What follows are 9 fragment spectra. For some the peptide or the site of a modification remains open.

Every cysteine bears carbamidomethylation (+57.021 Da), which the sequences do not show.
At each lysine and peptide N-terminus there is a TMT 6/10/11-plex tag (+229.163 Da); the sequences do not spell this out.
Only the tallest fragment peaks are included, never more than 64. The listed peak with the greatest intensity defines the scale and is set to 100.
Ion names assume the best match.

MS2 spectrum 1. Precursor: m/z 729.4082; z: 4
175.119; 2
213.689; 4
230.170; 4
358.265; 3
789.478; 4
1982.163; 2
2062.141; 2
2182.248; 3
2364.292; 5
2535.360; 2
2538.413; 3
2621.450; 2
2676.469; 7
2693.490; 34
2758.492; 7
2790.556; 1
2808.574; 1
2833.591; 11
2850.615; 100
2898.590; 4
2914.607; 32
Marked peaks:
175.119 → y1
789.478 → y4
1982.163 → y10
2182.248 → y12
2538.413 → y15
2062.141 → b12-64
2914.607 → precursor
230.170 → intact tag
Top hit: M[Oxidation]VQEAEKYKAEDEKQR (confidence 90%)
Mods: oxidation on M1 | Monoisotopic mass: 2913.6041 Da | Error: -0.2 ppm | From protein: Heat shock cognate 71 kDa protein (HSPA8, P11142)

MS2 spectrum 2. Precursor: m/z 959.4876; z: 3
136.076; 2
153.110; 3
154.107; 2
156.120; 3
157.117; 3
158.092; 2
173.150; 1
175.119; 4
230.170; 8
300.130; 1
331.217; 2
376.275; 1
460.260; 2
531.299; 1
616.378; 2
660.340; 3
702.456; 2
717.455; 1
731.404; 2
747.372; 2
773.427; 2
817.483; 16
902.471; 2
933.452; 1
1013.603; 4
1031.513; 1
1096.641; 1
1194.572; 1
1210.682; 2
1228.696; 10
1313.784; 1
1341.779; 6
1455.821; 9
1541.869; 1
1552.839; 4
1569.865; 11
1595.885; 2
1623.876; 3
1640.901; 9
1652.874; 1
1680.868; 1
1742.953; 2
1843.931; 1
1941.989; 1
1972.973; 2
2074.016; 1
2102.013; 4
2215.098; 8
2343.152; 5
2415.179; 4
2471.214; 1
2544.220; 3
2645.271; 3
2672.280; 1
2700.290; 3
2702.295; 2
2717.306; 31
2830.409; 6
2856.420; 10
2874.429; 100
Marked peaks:
175.119 → y1
773.427 → y7
902.471 → y8
1031.513 → y9
1194.572 → y10
1652.874 → y12
331.217 → b1
460.260 → b2
531.299 → b3
660.340 → b4
747.372 → b5
933.452 → b6
158.092 → y1-17
136.076 → immonium Y
230.170 → intact tag
Top hit: TEAESWYQTKYEELQQTAGR (confidence 90%)
Mods: only the fixed ones | Monoisotopic mass: 2875.4394 Da | Error: +0.5 ppm | From protein: Keratin, type II cytoskeletal 5 (KRT5, P13647)

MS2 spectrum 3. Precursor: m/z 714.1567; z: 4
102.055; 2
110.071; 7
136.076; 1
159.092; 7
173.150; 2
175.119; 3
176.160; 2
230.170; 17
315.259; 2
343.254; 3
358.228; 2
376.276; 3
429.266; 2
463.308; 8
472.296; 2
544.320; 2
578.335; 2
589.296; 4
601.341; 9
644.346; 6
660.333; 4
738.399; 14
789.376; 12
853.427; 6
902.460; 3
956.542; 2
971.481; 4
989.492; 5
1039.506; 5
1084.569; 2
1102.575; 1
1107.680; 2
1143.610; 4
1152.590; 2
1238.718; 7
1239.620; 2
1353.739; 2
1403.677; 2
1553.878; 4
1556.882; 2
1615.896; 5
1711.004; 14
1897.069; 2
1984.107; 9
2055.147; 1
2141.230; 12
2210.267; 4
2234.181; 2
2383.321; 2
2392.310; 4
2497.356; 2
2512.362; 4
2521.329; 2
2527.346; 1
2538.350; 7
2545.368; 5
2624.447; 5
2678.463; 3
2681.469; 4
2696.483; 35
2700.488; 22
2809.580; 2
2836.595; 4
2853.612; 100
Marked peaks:
376.276 → y1
463.308 → y2
578.335 → y3
1107.680 → y6
1238.718 → y7
1353.739 → y8
1711.004 → y9
1897.069 → y11
2210.267 → y14
343.254 → b1
472.296 → b2
644.346 → b4
1143.610 → b9
1615.896 → b11
315.259 → a1
2853.612 → precursor
102.055 → immonium E
230.170 → intact tag
Top hit: LEGDLSLADKDMTAKDSK (confidence 99%)
Mods: only the fixed ones | Monoisotopic mass: 2852.5977 Da | Error: +0.0 ppm | From protein: Protein AHNAK2 (AHNAK2, Q8IVF2)

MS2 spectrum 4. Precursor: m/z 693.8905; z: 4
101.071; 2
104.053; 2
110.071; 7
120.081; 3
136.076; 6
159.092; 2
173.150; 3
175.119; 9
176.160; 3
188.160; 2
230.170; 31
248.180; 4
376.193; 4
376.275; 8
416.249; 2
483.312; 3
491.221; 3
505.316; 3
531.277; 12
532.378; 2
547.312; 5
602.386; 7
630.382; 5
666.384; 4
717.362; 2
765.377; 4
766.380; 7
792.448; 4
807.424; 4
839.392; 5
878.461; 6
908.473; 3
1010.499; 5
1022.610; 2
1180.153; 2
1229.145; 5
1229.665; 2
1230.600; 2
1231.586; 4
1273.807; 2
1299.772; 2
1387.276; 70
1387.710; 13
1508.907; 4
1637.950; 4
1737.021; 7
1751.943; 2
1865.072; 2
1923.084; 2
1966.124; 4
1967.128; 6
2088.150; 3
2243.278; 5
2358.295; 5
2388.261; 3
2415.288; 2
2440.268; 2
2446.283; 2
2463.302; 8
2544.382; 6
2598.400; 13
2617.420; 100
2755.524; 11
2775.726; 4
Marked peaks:
376.275 → y1
505.316 → y2
1022.610 → y4
1508.907 → y6
1637.950 → y7
1737.021 → y8
1865.072 → y9
1966.124 → y10
416.249 → b1
531.277 → b2
807.424 → b4
908.473 → b5
101.071 → immonium Q
136.076 → immonium Y
159.092 → immonium W
230.170 → intact tag
1967.128 → y10 13C
Top hit: WDYLTQVEKECKEK (confidence 90%)
Mods: only the fixed ones | Monoisotopic mass: 2771.5339 Da | Error: -0.4 ppm | From protein: Calcyclin-binding protein (CACYBP, Q9HB71)

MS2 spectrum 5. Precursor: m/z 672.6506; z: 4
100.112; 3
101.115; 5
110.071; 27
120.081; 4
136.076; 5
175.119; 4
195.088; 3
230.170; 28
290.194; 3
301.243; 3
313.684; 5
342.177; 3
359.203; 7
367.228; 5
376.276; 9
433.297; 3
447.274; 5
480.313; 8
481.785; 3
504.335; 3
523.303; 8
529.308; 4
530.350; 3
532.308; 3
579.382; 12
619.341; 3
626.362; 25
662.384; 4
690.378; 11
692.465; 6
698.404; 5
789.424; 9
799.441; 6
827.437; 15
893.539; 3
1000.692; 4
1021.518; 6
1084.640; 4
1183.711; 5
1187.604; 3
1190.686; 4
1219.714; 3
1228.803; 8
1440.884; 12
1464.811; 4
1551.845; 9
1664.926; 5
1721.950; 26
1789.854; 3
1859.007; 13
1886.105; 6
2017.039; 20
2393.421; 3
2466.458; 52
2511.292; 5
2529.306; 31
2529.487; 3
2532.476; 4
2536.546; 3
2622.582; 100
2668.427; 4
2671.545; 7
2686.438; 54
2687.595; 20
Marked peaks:
376.276 → y1
530.350 → y3
1000.692 → y5
1228.803 → y7
1440.884 → y9
1084.640 → b6-64
1183.711 → b7-64
301.243 → a1
2687.595 → precursor
230.170 → intact tag
Top hit: VEGEM[Oxidation]KVPDVEIKGPK (confidence 90%)
Mods: oxidation on M5 | Monoisotopic mass: 2686.5751 Da | Error: -0.7 ppm | From protein: Neuroblast differentiation-associated protein AHNAK (AHNAK, Q09666)

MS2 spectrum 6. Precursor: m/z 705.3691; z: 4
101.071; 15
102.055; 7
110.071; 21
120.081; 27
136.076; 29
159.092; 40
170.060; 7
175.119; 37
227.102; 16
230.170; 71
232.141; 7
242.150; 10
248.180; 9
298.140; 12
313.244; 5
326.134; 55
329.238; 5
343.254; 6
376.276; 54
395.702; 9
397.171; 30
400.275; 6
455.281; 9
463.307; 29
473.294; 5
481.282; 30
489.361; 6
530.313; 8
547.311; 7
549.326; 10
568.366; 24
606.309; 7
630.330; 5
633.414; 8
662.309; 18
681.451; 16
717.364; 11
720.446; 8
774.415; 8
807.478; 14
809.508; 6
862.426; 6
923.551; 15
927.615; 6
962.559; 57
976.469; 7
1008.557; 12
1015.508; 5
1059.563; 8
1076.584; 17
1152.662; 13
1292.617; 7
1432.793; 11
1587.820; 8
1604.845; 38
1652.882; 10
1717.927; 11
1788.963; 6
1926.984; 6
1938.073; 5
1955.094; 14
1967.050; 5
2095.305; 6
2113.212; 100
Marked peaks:
376.276 → y1
463.307 → y2
633.414 → y4
720.446 → y5
807.478 → y6
329.238 → b1
400.275 → b2
547.311 → b3
1292.617 → b10
1015.508 → b8-18
101.071 → immonium Q
120.081 → immonium F
230.170 → intact tag
Top hit: VAM[Oxidation]QDATAQMAM[Oxidation]LQFISSGLSK (confidence 80%); or VAM[Oxidation]QDATAQM[Oxidation]AMLQFISSGLSK (confidence 10%)
Same sequence; the site is what is uncertain.
From protein: Aconitate hydratase, mitochondrial (ACO2, Q99798)

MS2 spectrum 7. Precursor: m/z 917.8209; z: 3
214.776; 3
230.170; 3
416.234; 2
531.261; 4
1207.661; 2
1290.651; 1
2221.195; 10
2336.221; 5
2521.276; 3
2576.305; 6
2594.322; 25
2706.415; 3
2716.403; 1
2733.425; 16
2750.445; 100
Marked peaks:
1207.661 → y10
2221.195 → y18
2336.221 → y19
416.234 → b2
531.261 → b3
230.170 → intact tag
Top hit: ADDLGKGGNEESTKTGNAGSR (confidence 60%); or something unlisted (confidence 40%)

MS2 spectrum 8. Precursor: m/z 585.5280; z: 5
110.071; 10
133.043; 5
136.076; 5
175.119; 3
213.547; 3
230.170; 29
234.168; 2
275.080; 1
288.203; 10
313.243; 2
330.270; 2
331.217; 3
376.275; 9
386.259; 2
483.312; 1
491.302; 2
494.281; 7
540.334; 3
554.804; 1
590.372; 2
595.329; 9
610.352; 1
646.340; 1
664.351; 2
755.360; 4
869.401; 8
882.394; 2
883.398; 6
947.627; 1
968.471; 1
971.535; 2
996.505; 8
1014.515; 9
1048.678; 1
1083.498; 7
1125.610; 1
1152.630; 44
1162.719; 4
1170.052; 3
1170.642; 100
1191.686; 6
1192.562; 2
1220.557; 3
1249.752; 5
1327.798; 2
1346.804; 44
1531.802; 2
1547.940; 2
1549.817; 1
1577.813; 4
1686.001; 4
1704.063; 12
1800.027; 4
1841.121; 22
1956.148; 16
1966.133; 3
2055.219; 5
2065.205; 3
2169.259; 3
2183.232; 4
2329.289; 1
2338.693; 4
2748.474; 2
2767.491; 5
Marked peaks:
376.275 → y1
491.302 → y2
590.372 → y3
947.627 → y4
1048.678 → y5
1162.719 → y6
1249.752 → y7
1346.804 → y8
1704.063 → y9
1841.121 → y10
1956.148 → y11
2055.219 → y12
2169.259 → y13
2329.289 → y14
331.217 → b1
494.281 → b2
595.329 → b3
755.360 → b4
869.401 → b5
968.471 → b6
1083.498 → b7
1220.557 → b8
1577.813 → b9
1192.562 → a8
1549.817 → a9
610.352 → internal DHK
110.071 → immonium H
133.043 → immonium C(cam)
136.076 → immonium Y
230.170 → intact tag
Top hit: TYTCNVDHKPSNTKVDK (confidence 99%)
Mods: only the fixed ones | Monoisotopic mass: 2922.6045 Da | Error: -0.3 ppm

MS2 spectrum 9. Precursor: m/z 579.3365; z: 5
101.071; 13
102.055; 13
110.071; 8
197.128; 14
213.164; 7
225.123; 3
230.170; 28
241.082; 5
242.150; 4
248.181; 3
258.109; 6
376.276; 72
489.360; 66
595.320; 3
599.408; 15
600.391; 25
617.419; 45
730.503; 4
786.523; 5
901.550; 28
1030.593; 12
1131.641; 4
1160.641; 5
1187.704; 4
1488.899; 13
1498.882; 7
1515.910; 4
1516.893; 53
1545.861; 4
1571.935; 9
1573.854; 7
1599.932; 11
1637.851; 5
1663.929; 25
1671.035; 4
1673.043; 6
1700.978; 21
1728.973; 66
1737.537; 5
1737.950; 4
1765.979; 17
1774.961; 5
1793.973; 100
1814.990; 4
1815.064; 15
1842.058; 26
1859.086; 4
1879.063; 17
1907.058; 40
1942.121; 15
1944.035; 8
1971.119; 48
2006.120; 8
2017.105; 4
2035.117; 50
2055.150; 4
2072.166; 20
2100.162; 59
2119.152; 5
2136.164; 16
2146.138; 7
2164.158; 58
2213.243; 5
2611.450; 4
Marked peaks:
376.276 → y1
489.360 → y2
617.419 → y3
730.503 → y4
786.523 → b3
901.550 → b4
1030.593 → b5
1516.893 → b7
1663.929 → b8
599.408 → y3-18
600.391 → y3-17
1498.882 → b7-18
1599.932 → b8-64
1728.973 → b9-64
1774.961 → b9-18
1842.058 → b10-64
2017.105 → b11-17
2146.138 → b12-17
1488.899 → a7
101.071 → immonium Q
102.055 → immonium E
230.170 → intact tag
Top hit: AQKDEEKM[Oxidation]EIQEIQLK (confidence 98%)
Mods: oxidation on M8 | Monoisotopic mass: 2891.6449 Da | Error: +0.4 ppm | From protein: Tropomyosin alpha-1 chain (TPM1, P09493)

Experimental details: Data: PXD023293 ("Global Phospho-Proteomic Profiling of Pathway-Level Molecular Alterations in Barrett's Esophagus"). The material is from Homo sapiens. Digestion enzyme: trypsin. The spectra were recorded on Q Exactive HF-X. Peaks come from MaxQuant's processed lists, in which most multiply charged fragments are given as 1+.